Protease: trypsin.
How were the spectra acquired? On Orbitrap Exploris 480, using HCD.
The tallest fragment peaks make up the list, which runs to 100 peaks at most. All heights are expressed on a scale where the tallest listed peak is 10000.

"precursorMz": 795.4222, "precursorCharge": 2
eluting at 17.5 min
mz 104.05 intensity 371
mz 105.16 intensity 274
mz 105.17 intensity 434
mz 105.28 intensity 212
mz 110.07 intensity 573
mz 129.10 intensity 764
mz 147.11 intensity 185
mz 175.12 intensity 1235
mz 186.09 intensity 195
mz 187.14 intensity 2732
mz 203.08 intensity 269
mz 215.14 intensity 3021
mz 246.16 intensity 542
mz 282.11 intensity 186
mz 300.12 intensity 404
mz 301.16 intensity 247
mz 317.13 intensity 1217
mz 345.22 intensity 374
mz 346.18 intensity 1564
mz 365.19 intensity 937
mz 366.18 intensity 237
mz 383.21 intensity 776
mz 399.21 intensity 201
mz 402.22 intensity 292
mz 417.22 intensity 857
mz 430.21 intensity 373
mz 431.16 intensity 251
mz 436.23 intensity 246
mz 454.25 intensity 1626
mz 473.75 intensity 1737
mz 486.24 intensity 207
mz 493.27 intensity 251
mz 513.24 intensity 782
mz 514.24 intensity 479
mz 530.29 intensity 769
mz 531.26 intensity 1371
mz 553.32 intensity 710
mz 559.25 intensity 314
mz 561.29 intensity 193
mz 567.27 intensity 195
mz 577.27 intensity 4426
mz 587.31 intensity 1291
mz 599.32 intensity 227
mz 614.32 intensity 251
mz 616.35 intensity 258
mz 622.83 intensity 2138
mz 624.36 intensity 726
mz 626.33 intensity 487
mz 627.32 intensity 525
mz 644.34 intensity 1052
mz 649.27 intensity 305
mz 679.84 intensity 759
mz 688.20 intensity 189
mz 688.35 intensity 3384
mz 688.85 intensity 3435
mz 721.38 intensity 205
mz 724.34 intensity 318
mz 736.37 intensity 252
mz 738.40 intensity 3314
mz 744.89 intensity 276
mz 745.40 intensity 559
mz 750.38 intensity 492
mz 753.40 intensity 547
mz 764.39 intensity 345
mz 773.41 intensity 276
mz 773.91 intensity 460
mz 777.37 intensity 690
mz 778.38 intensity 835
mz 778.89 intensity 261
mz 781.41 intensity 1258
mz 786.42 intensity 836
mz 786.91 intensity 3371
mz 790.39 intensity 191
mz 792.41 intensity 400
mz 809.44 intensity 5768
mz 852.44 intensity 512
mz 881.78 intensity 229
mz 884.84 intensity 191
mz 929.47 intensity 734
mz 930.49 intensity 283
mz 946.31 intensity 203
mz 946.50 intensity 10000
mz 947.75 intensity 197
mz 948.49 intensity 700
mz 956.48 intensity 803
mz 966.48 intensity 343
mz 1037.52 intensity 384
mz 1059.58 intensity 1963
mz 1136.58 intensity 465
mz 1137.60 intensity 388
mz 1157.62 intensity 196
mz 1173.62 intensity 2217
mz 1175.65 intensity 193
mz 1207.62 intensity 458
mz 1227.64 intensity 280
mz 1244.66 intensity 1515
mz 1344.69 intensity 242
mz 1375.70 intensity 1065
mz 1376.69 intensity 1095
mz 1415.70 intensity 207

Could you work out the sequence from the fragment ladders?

The precursor has m/z 795.4222 and charge 2+, which gives a neutral mass of 1588.830 Da.

y series, read from the C-terminus, starting from water plus a proton (19.018):
y1 175.12: +156.10 = R
y2 246.16: +71.04 = A
y3 383.21: +137.05 = H
y4 454.25: +71.04 = A
y5 553.32: +99.07 = V
y6 624.36: +71.04 = A
y7 738.40: +114.04 = N
y8 809.44: +71.04 = A
y9 946.50: +137.06 = H
y10 1059.58: +113.08 = L/I
y11 1173.62: +114.04 = N
y12 1244.66: +71.04 = A
y13 1375.70: +131.04 = M
Step from the last y ion to MH+: 214.14 = possibly L/I + T

b ladder from the N-terminus, baseline proton = 1.007:
b2 215.14: +214.13 = possibly L/I + T
b3 346.18: +131.04 = M
b4 417.22: +71.04 = A
b5 531.26: +114.04 = N
b6 644.34: +113.08 = L/I
b7 781.41: +137.07 = H
b8 852.44: +71.03 = A
b9 966.48: +114.04 = N
b10 1037.52: +71.04 = A
b11 1136.58: +99.06 = V
b12 1207.62: +71.04 = A
b13 1344.69: +137.07 = H
How far from the last b ion to MH+ minus water? 227.14 = possibly A + R, or L/I + N, or Q + V

Putting the steps together: <214.13>MANLHANAVAHAR. This is not a full sequence. Leu and Ile weigh the same, so both are written L.

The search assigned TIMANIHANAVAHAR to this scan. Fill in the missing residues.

The gap of 214.13 is TI, calculated 214.132.
Total: 1588.826 Da calculated, 1588.830 Da from the precursor.

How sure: 0.99
Fragment ions: 946.50 = y9 | 809.44 = y8 | 688.85 = y13^2+ M+1 | 688.35 = y13^2+ | 786.91 = p-NH3^2+ | 738.40 = y7 | 215.14 = b2 | 187.14 = a2 | 1173.62 = y11 | 622.83 = y12^2+ | 1059.58 = y10 | 473.75 = y9^2+ | 454.25 = y4 | 346.18 = b3 | 1244.66 = y12 | 531.26 = b5 | 587.31 = y11^2+ | 781.41 = b7 | 175.12 = y1 | 317.13 = MAN internal | 1375.70 = y13 | 644.34 = b6 | 417.22 = b4 | 786.42 = p-H2O^2+ | 513.24 = b5-H2O | 383.21 = y3 | 530.29 = y10^2+ | 679.84 = y13-NH3^2+ | 929.47 = y9-NH3 | 624.36 = y6 | 553.32 = y5 | 110.07 = H immonium | 246.16 = y2 | 627.32 = b6-NH3 | 852.44 = b8 | 626.33 = b6-H2O | 1136.58 = b11 | 1207.62 = b12 | 792.41 = y8-NH3 | 1037.52 = b10 | 430.21 = IMAN internal | 104.05 = M immonium | 966.48 = b9 | 1227.64 = y12-NH3 | 744.89 = y14^2+ | 203.08 = MA internal | 616.35 = a6 | 614.32 = y12-NH3^2+ | 436.23 = ANIH internal | 1344.69 = b13 | 366.18 = y3-NH3 | 721.38 = y7-NH3 | 399.21 = b4-H2O | 186.09 = AN internal